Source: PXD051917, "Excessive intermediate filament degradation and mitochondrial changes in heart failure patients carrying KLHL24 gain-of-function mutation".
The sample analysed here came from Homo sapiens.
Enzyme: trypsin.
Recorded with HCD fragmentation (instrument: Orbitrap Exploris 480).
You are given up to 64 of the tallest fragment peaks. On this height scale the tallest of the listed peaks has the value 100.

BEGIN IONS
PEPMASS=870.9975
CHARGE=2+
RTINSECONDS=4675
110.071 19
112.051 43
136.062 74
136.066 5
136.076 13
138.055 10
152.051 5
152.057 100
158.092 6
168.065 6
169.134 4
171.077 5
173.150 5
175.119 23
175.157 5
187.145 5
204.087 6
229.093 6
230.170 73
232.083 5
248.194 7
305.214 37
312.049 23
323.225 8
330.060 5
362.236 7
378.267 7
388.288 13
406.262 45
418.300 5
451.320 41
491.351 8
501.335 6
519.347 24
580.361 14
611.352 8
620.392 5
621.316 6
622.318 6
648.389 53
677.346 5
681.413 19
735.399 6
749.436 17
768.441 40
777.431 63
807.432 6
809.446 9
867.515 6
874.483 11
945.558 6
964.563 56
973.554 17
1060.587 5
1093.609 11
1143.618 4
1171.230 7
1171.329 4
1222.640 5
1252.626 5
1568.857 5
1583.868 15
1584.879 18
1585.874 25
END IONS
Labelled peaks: 451.320: y1 +K(+304.21); 580.361: y2 +E; 681.413: y3 +T; 768.441: y4 +S; 867.515: y5 +V; 964.563: y6 +P; 1093.609: y7 +E; 1222.640: y8 +E; 406.262: b1 +(+304.21)-T; 519.347: b2 +L; 648.389: b3 +E; 777.431: b4 +E; 874.483: b5 +P; 973.554: b6 +V; 1060.587: b7 +S; 501.335: b2-18; 1143.618: b8-18; 378.267: a1; 491.351: a2; 620.392: a3; 749.436: a4; 945.558: a6; 305.214: intact tag
Candidate: (+304.21)-TLEEPVSTEK(+304.21)
Estimated confidence: secure, 99%
Modified residues: a TMTpro tag on the N-terminus and a TMTpro tag on K10 | Chemical formula: C64[13C]14H131N13[15N]4O26 | Calculated mass: 1739.9802 Da | Precursor mass error: +0.1 ppm | Explained intensity: 45% | Cleavages seen: 9 of 9 | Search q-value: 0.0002 | Taxon: Homo sapiens | Precursor neutral mass: 1739.980 Da | Order taken from the database: none